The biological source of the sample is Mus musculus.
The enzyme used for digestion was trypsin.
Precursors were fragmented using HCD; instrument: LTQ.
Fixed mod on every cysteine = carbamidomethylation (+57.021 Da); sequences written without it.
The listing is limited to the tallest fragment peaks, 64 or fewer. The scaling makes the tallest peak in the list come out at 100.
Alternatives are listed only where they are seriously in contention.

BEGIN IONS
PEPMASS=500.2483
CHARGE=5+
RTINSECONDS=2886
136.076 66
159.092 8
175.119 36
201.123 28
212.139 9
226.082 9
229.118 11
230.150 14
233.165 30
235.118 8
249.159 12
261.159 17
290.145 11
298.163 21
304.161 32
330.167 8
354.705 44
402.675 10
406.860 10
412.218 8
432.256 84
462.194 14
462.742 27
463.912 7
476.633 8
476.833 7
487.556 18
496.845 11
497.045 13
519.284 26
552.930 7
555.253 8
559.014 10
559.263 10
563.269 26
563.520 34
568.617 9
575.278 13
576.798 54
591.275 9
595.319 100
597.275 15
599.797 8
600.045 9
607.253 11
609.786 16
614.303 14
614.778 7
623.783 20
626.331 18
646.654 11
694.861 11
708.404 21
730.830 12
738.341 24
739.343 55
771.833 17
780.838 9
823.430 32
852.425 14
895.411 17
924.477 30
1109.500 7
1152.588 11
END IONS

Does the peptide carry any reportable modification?
No, there is none to report.

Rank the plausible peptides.
TKENSPHWEHVDLTDIYKER (confident, 99%)

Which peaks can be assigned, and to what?
y1 = 175.119, y2 = 304.161, y3 = 432.256, y4 = 595.319, y4^2 = 298.163, y5 = 708.404, y5^2 = 354.705, y6 = 823.430, y6^2 = 412.218, y7 = 924.477, y7^2 = 462.742, y8^2 = 519.284, y9 = 1152.588, y9^2 = 576.798, y10^2 = 626.331, y11^2 = 694.861, y13^2 = 852.425, y13^3 = 568.617, y14^3 = 614.303, y15^3 = 646.654, b2 = 230.150, b9 = 1109.500, b9^2 = 555.253, b10^2 = 623.783, b12^2 = 730.830, b12^3 = 487.556, b15^2 = 895.411, b15^3 = 597.275, b2-18 = 212.139, b10-18^2 = 614.778, p-17^5 = 496.845, DL-28 internal = 201.123, DL internal = 229.118, PH internal = 235.118, DLT internal = 330.167, immonium Y = 136.076, immonium W = 159.092, p-17^5 isotope = 497.045

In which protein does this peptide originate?
Glutamate receptor ionotropic, NMDA 2B (Grin2b, Q01097), residues 1139 to 1158.

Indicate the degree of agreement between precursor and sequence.
The deviation from the calculated m/z of 500.2479 is +0.7 ppm.

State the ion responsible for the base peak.
m/z 595.319 is assigned as y4, that is, the last 4 residues (YKER), charge 1+.